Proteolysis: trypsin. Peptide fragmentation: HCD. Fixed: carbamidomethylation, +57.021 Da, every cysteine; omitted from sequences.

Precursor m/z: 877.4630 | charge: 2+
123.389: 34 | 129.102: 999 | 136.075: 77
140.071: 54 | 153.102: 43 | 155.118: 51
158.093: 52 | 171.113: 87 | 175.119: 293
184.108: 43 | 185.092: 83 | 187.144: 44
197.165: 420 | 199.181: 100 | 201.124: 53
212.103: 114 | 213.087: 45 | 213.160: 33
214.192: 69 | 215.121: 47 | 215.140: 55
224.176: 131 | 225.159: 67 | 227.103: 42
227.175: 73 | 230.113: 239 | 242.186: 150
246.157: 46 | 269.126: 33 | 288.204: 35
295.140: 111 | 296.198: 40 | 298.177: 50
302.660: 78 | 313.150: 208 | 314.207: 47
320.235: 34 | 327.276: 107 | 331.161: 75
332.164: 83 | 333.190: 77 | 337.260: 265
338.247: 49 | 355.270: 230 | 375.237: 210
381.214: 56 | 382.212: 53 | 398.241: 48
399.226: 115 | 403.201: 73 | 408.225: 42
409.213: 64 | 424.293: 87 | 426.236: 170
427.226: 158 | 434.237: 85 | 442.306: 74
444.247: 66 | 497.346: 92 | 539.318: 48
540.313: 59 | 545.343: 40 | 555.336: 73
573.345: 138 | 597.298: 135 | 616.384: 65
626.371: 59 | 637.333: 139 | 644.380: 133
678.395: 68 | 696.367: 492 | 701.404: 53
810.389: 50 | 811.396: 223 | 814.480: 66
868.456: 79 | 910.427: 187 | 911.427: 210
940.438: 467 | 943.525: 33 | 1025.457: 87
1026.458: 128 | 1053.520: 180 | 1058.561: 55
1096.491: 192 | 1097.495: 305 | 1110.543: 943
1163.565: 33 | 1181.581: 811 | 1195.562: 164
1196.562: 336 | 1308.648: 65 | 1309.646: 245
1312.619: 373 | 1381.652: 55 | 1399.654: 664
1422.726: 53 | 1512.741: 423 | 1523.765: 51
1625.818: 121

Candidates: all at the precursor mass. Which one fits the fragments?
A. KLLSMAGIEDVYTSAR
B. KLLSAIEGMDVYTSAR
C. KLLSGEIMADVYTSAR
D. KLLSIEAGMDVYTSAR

A (KLLSMAGIEDVYTSAR).

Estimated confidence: near certain, 99%
Ion assignments:
136.075,immonium Y
158.093,y1-NH3
171.113,internal-GI
175.119,y1
199.181,internal-LL-CO
201.124,internal-LS
214.192,a2
224.176,b2-H2O
225.159,b2-NH3
227.175,internal-LL
242.186,b2
246.157,y2
296.198,internal-LLS-H2O
314.207,internal-LLS
327.276,a3
332.164,internal-LSM
333.190,y3
337.260,b3-H2O
338.247,b3-NH3
355.270,b3
403.201,internal-LSMA
424.293,b4-H2O
434.237,y4
442.306,b4
555.336,b5-H2O
573.345,b5
597.298,y5
616.384,a6
626.371,b6-H2O
644.380,b6
696.367,y6
701.404,b7
811.396,y7
814.480,b8
868.456,prec-H2O(2+)
940.438,y8
943.525,b9
1053.520,y9
1058.561,b10
1110.543,y10
1163.565,y11-H2O
1181.581,y11
1312.619,y12
1381.652,y13-H2O
1399.654,y13
1512.741,y14
1625.818,y15